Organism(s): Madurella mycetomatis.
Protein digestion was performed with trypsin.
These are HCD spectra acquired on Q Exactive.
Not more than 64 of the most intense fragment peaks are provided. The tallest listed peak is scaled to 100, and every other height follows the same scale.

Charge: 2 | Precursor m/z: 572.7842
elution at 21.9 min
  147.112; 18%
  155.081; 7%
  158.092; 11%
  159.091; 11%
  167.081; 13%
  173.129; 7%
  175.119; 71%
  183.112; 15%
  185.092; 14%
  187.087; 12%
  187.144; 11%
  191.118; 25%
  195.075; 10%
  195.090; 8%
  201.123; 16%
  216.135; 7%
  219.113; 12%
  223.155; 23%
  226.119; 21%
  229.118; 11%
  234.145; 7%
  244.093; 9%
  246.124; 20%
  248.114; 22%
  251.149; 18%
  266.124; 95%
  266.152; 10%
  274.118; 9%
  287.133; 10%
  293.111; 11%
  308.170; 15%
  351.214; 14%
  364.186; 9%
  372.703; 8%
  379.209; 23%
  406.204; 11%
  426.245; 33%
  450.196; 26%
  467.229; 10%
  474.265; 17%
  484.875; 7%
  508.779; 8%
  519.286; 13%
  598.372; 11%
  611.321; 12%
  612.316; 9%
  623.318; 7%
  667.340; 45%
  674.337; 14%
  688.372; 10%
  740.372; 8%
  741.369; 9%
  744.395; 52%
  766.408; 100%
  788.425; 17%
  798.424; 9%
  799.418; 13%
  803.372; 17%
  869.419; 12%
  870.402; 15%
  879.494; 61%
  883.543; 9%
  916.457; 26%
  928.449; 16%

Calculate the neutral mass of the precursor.
Taking the proton mass 1.00728 off the m/z and then multiplying by 2 gives 1143.554 Da.

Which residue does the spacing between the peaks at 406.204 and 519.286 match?
With a residue mass of 113.084, leucine or isoleucine (L/I) matches the gap of 113.082.

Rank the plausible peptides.
* LDGDPQLSGSR (0.98)

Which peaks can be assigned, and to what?
| m/z | ion |
|---|---|
| 158.092 | y1-NH3 |
| 175.119 | y1 |
| 201.123 | a2 |
| 229.118 | b2 |
| 364.186 | y7-NH3^2+ |
| 372.703 | y7^2+ |
| 406.204 | y4 |
| 519.286 | y5 |
| 744.395 | y7 |
| 916.457 | y9 |

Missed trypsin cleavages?
The peptide contains none.